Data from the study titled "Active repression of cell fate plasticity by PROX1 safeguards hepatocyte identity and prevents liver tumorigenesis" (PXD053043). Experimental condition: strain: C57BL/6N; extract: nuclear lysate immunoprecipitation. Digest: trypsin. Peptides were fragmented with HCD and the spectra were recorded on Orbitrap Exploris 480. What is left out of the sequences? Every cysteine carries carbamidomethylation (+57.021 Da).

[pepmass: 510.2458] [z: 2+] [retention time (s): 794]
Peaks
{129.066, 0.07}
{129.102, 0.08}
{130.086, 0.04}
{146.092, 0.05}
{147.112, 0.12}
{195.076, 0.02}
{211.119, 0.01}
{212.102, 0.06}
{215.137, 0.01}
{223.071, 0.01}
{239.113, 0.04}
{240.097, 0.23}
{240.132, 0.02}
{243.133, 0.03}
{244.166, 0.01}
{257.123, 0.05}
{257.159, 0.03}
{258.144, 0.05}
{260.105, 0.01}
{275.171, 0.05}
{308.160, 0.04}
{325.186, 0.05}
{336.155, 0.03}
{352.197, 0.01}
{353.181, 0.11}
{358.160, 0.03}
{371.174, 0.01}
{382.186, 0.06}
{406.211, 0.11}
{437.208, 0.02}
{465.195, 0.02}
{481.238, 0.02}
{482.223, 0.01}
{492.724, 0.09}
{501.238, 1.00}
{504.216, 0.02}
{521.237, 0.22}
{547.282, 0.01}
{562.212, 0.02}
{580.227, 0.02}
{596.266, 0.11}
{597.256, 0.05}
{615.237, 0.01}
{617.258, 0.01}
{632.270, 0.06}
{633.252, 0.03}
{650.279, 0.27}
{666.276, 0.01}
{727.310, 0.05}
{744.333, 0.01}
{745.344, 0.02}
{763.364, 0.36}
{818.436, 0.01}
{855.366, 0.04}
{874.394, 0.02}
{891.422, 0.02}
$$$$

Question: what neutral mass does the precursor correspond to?
1018.477 Da [(m/z − 1.00728) × 2].

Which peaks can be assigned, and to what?
147.11 = y1, 275.17 = y2, 406.21 = y3, 521.24 = y4, 650.28 = y5, 763.36 = y6, 382.19 = y6²⁺, 891.42 = y7, 257.12 = b2, 129.10 = y1-H2O, 130.09 = y1-NH3, 257.16 = y2-H2O, 258.14 = y2-NH3, 504.22 = y4-NH3, 632.27 = y5-H2O, 633.25 = y5-NH3, 874.39 = y7-NH3, 437.21 = y7-H2O²⁺, 239.11 = b2-H2O, 240.10 = b2-NH3, 352.20 = b3-H2O, 353.18 = b3-NH3, 481.24 = b4-H2O, 482.22 = b4-NH3, 596.27 = b5-H2O, 597.26 = b5-NH3, 727.31 = b6-H2O, 855.37 = b7-H2O, 501.24 = p-H2O²⁺, 215.14 = LE-CO internal, 243.13 = LE internal, 260.11 = MQ internal, 358.16 = LED internal

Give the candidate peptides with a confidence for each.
{"QQLEDMQK": "confident, 99%"}

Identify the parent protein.
Prospero homeobox protein 1 (Prox1, P48437), residues 241 to 248.

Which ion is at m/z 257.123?
The peak at m/z 257.123 comes from b2, that is, the first 2 residues (QQ), charge 1+.

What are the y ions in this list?
y1, y2, y3, y4, y5, y6 and y7.